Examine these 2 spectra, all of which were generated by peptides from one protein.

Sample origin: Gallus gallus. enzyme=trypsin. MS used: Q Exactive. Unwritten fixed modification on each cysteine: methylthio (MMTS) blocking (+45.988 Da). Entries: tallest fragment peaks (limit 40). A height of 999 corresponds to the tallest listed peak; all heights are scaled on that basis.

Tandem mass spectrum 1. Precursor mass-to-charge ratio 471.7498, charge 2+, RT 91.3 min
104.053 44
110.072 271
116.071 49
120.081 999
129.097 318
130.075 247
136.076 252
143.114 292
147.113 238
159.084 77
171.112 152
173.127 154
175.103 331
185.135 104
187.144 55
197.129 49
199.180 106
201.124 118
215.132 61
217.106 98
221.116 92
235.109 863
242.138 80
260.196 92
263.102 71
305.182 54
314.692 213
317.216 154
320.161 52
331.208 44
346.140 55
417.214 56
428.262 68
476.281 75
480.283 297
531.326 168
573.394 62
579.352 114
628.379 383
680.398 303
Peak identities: 147.113: y1 +K | 260.196: y2 +L | 317.216: y3 +G | 480.283: y4 +Y | 579.352: y5 +V | 680.398: y6 +T | 263.102: b2 +DF | 346.140: b3-H2O | 235.109: a2 | 171.112: int. GL | 173.127: int. TV-CO | 201.124: int. TV | 320.161: int. VYG | 120.081: imm(F) | 136.076: imm(Y)
Candidates: {"DFTVYGLK": "confident"}

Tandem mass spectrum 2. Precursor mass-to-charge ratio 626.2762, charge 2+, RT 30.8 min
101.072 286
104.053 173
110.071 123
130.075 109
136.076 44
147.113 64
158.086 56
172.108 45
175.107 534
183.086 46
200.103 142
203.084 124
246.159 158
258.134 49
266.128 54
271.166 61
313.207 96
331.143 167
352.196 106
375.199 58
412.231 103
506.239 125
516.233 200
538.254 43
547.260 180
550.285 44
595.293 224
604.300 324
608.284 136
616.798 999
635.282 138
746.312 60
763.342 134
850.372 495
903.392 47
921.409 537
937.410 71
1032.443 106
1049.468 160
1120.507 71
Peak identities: 246.159: y2 +AR | 375.199: y3 +E | 506.239: y4 +M | 635.282: y5 +E | 763.342: y6 +Q | 850.372: y7 +S | 921.409: y8 +A | 1049.468: y9 +Q | 1120.507: y10 +A | 203.084: b2 +MA | 331.143: b3 +Q | 746.312: b7 | 903.392: y8-H2O | 1032.443: y9-NH3 | 516.233: y9-H2O(2+) | 172.108: int. AQ-CO | 200.103: int. AQ | 101.072: imm(Q) | 104.053: imm(M)
Candidates: {"MAQASQEMEAR": "confident"}

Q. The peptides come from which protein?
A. Sad1 and UNC84 domain containing 2 (SUN2, A0A8V0YMK5).

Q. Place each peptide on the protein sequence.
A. MAQASQEMEAR (358-368), DFTVYGLK (626-633).

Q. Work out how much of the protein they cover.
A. Out of 698 residues, 19; that is 3%.